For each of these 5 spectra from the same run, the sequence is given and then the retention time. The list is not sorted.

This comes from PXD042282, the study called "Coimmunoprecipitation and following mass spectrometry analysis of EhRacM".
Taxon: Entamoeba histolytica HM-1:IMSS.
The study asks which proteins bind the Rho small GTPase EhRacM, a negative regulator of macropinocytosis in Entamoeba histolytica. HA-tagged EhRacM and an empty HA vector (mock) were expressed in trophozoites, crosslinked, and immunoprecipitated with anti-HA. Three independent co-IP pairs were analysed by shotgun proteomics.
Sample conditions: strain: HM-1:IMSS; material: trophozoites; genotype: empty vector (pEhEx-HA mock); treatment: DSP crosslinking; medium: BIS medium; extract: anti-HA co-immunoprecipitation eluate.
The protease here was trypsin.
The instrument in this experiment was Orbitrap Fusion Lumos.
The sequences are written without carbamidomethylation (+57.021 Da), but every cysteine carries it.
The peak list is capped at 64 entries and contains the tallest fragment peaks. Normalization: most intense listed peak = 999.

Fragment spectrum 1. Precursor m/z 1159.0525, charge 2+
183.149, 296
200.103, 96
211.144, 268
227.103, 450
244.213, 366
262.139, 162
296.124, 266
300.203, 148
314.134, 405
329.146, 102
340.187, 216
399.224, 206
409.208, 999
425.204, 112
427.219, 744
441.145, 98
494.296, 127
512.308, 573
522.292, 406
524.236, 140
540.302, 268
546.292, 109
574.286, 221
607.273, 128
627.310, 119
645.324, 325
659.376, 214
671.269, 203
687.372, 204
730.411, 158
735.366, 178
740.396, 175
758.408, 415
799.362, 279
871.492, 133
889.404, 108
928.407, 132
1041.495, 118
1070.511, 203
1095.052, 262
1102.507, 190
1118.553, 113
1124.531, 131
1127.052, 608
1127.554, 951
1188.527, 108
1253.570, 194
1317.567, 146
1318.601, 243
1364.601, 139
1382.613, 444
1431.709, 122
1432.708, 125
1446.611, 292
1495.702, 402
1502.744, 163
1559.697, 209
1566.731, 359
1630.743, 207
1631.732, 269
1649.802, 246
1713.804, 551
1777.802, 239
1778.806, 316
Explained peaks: a2 183.15 | b2 211.14 | y2 262.14 | internal PES-H2O 296.12 | internal PES 314.13 | b3 340.19 | a4 399.22 | y3 409.21 | b4 427.22 | a5 512.31 | b5-H2O 522.29 | y4 524.24 | b5 540.30 | internal PESIF 574.29 | y5-CH4SO 607.27 | internal PESIFA 645.32 | a6 659.38 | y5 671.27 | b6 687.37 | a7 730.41 | y6-CH4SO 735.37 | b7-H2O 740.40 | b7 758.41 | y6 799.36 | b8 871.49 | y14 2+ 889.40 | y7 928.41 | y8 1041.50 | y18-CH4SO 2+ 1070.51 | y18 2+ 1102.51 | y9-CH4SO 1124.53 | parent-CH4SO 2+ 1127.05 | parent-CH4SO 2+ M+1 1127.55 | y9 1188.53 | y10-CH4SO 1253.57 | y10 1317.57 | y11-CH4SO 1382.61 | y11 1446.61 | y12-CH4SO 1495.70 | y12 1559.70 | y13-CH4SO 1566.73 | y13 1630.74 | y14-CH4SO 1713.80 | y14 1777.80 | y14 M+1 1778.81
Peptide matches:
1. LPESIFAIEEM[Oxidation]LEKM[Oxidation]DFDK (firm)
Elution time: 82.6 minutes

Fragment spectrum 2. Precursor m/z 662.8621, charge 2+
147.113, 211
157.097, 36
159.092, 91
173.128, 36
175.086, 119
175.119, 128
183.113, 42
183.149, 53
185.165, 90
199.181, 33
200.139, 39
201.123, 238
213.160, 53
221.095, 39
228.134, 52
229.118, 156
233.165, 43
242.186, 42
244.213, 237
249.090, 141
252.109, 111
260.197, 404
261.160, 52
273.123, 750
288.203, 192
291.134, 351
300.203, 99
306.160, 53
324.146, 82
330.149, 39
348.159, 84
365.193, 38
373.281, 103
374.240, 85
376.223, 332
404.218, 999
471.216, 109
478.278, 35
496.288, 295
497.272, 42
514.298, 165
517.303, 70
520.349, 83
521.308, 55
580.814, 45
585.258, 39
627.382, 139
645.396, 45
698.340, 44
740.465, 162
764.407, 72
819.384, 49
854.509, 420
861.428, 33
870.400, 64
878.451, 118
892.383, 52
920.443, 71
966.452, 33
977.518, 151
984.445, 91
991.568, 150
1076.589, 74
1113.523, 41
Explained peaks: imm W 159.09 | y1 175.12 | y2 288.20 | a2 306.16 | internal HNI 365.19 | b3 471.22 | internal HNIL 478.28 | y8 2+ 496.29 | y4-NH3 497.27 | y4 514.30 | y9-NH3 2+ 580.81 | b4 585.26 | y5 627.38 | b5 698.34 | y6 740.47 | y7 854.51 | y8 991.57
Peptide matches:
1. FWHNILPEIR (firm)
Elution time: 68.5 minutes

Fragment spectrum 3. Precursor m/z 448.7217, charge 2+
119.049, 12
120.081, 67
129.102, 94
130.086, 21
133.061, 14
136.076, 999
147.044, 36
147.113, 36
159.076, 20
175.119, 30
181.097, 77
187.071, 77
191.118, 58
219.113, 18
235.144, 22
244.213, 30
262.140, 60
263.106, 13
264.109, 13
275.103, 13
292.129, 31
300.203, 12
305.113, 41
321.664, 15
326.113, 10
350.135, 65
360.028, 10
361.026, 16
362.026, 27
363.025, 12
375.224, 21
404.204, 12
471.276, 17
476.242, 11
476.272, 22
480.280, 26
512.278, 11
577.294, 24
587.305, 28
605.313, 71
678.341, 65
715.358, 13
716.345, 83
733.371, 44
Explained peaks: y1-H2O 129.10 | y1-NH3 130.09 | imm Y 136.08 | y1 147.11 | y2 262.14 | b2-NH3 275.10 | b2 292.13 | y3 375.22 | y4 476.27 | y5-H2O 587.31 | y5 605.31 | y6-H2O 715.36 | y6-NH3 716.35 | y6 733.37
Peptide matches:
1. YQETLDK (firm)
Elution time: 27.3 minutes

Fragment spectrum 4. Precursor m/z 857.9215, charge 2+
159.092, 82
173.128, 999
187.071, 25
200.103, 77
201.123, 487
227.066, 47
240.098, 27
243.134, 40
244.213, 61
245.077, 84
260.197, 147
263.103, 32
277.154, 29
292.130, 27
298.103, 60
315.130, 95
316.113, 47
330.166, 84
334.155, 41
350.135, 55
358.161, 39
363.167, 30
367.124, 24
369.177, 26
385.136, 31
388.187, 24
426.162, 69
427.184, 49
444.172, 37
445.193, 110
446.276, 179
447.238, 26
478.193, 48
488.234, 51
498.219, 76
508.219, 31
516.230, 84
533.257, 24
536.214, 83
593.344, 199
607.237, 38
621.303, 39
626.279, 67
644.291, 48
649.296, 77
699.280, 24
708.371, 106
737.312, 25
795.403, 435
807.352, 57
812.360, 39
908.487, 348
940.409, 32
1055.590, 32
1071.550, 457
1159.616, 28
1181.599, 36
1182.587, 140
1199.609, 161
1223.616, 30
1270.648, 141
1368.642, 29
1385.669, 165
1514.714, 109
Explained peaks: imm W 159.09 | a2 173.13 | internal DA 187.07 | internal AQ 200.10 | b2 201.12 | internal ED-H2O 227.07 | internal LE 243.13 | internal ED 245.08 | y2 260.20 | internal DF 263.10 | internal YI 277.15 | internal QY 292.13 | internal EDA-H2O 298.10 | internal DAQ 315.13 | internal EDA 316.11 | b3 330.17 | internal FW 334.16 | internal SDF 350.14 | internal LED 358.16 | internal AQY 363.17 | b4-H2O 427.18 | internal EDAQ 444.17 | b4 445.19 | y3 446.28 | internal FWL 447.24 | internal DAQY 478.19 | a5 488.23 | b5-H2O 498.22 | b5 516.23 | internal SDFW 536.21 | y4 593.34 | b6-H2O 626.28 | b6 644.29 | y5 708.37 | y6 795.40 | b7 807.35 | y7 908.49 | y8 1071.55 | y9-H2O 1181.60 | y9-NH3 1182.59 | y9 1199.61 | y10 1270.65 | y11-NH3 1368.64 | y11 1385.67 | y12 1514.71
Peptide matches:
1. SLEDAQYISDFWLK (firm)
Elution time: 84.0 minutes

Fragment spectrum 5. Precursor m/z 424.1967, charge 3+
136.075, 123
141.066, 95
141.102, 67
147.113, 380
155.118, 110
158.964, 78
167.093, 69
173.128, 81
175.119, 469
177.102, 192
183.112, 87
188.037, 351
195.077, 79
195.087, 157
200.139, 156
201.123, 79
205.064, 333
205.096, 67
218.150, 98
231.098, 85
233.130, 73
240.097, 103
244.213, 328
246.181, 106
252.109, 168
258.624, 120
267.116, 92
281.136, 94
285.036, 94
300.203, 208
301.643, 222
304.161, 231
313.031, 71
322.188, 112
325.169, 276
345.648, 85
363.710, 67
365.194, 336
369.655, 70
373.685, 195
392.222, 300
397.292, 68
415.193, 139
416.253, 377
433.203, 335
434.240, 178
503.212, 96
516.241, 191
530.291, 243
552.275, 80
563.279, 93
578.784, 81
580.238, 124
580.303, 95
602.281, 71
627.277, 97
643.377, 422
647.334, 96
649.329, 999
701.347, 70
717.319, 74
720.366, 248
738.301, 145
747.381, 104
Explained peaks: y1 175.12 | y2 304.16 | y5-H2O 2+ 345.65 | y3-H2O 415.19 | y3 433.20 | b4 434.24 | y4-CH4SO 516.24 | b5 563.28 | y4 580.24
Peptide matches:
1. KTGFEQM[Oxidation]EER (firm)
Elution time: 22.4 minutes